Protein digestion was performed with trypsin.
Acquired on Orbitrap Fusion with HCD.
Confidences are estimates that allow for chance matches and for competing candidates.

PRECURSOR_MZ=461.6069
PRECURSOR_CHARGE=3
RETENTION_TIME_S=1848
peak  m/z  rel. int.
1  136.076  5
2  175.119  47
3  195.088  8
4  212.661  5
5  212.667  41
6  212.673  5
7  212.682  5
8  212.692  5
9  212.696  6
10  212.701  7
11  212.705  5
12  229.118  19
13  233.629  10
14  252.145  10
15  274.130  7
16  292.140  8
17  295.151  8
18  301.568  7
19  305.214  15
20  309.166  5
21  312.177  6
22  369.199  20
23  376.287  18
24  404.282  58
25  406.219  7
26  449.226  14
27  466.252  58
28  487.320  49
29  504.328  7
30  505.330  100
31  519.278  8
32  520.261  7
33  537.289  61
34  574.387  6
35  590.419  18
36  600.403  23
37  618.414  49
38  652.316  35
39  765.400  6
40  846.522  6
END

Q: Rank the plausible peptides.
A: (+304.21)-VTLLDFGASR (strong)

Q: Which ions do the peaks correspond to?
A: b2 (505.33), b1 (404.28), b2-H2O (487.32), b3 (618.41), y1 (175.12), b3-H2O (600.40), int LD (229.12), a3 (590.42), a1 (376.29), cleaved tag (305.21), b5 (846.52)

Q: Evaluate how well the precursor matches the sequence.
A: Expected m/z 461.6036; deviation +7.1 ppm.

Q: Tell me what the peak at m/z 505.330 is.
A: The peak at m/z 505.330 belongs to b2, i.e. the first 2 residues (VT), charge 1+.

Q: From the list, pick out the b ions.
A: b1, b2, b3 and b5.